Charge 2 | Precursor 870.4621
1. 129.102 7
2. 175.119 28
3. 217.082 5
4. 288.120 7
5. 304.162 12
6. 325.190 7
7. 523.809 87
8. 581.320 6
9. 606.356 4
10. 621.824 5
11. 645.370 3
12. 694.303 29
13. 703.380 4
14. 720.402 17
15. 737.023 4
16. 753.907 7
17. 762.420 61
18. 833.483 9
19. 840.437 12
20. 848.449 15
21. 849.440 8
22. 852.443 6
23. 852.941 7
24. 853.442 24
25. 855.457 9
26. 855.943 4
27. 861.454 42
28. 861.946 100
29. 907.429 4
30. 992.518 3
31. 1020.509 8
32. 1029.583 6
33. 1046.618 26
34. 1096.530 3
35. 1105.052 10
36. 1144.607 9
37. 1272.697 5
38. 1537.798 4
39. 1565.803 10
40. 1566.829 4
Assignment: SEAYKDGRIPLSTFR [0.99]
PTMs: none
Calculated monoisotopic mass: 1738.9002 Da
Error: +5.4 ppm
Cleavages seen: 8 of 14
Protein match: Small ribosomal subunit protein uS3 (rpsC, F0REZ8)
Location: 164-178
Observed mass: 1738.910 Da
Marked peaks: [(175.119, "y1"), (720.402, "y6"), (833.483, "y7"), (1046.618, "y9"), (523.809, "y9++"), (581.320, "y10++"), (645.370, "y11++"), (762.420, "y13++"), (217.082, "b2"), (288.120, "b3"), (694.303, "b6"), (907.429, "b8"), (1020.509, "b9"), (1565.803, "b14"), (703.380, "y6-NH3"), (1029.583, "y9-NH3"), (1144.607, "y10-NH3"), (1272.697, "y11-NH3"), (753.907, "y13-NH3++"), (992.518, "a9"), (1537.798, "a14"), (861.454, "precursor-H2O++"), (861.946, "precursor-NH3++")]

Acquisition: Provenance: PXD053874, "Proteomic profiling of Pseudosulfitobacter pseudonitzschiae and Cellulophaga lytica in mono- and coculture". Organisms in this study: Cellulophaga lytica and Pseudosulfitobacter pseudonitzschiae. Sample details: material: cells from agar colonies; medium: RMAR agar (1.2% agar). The protease here was trypsin. MS instrument: Orbitrap Exploris 480 | fragmentation: HCD.